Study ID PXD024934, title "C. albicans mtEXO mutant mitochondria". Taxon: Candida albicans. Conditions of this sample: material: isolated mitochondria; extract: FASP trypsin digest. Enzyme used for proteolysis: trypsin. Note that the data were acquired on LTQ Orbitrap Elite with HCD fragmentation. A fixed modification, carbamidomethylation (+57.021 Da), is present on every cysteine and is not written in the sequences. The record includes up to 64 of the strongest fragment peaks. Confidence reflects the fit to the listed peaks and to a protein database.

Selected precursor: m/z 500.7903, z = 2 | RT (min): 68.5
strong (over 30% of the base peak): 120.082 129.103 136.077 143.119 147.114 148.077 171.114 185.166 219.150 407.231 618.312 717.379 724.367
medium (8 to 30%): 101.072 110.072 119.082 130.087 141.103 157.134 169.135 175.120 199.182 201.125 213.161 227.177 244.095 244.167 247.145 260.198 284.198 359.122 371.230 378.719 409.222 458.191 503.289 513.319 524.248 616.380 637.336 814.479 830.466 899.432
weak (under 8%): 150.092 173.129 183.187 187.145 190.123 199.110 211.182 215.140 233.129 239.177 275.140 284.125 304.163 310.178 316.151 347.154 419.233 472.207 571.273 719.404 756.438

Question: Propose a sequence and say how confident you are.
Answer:
1. GLLVDDQLK: almost certain, 99%

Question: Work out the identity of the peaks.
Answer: 147.114 y(1); 260.198 y(2); 503.289 y(4); 618.312 y(5); 717.379 y(6); 830.466 y(7); 171.114 b(2); 284.198 b(3); 129.103 y(1)-H2O; 130.087 y(1)-NH3; 371.230 y(3)-NH3; 143.119 a(2); 359.122 internal DDQ; 458.191 internal VDDQ; 472.207 internal DDQL; 101.072 Imm-Q

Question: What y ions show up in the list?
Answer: y1, y2, y4, y5, y6 and y7.

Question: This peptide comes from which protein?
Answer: NADH:ubiquinone reductase (non-electrogenic) (YMX6, A0A1D8PQ66), residues 468 to 476.

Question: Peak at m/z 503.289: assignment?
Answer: m/z 503.289 is y(4): the last 4 residues (DQLK), charge 1+.